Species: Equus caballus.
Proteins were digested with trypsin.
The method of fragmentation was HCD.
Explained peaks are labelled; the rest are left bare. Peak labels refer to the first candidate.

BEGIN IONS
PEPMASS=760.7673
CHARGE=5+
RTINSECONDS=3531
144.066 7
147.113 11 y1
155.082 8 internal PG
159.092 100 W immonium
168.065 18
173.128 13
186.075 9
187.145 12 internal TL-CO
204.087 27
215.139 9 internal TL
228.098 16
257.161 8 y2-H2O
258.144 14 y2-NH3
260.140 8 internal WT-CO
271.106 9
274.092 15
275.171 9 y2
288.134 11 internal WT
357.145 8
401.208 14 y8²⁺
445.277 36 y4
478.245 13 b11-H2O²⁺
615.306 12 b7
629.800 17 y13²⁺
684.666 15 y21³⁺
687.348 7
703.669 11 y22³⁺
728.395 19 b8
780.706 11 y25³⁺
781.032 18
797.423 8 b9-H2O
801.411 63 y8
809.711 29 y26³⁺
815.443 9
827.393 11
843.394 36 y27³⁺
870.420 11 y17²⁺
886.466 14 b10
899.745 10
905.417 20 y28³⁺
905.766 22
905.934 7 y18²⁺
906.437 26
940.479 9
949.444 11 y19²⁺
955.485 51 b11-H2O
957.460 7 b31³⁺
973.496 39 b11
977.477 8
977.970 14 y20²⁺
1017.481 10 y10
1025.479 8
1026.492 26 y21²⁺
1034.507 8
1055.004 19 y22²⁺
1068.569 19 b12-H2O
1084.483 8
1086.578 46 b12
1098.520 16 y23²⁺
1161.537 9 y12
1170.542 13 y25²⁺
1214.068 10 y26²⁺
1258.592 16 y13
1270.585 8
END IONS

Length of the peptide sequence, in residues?
The peptide has 40 residues.

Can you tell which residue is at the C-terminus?
Lysine, i.e. K.

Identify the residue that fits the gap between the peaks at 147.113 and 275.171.
With a residue mass of 128.059, glutamine (Q) matches the gap of 128.058.

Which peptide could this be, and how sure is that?
KPGSSGTLSASIWTSGSSGPGSASTRHPGSSEPGSDGLQK
Reliability: 99%

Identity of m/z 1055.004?
m/z 1055.004, ion y22²⁺, the last 22 residues (GPGSASTRHPGSSEPGSDGLQK), charge 2+.

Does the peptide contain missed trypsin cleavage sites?
missed=1; after R26.

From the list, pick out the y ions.
y1, y2, y4, y8, y10, y12, y13, y17, y18, y19, y20, y21, y22, y23, y25, y26, y27 and y28.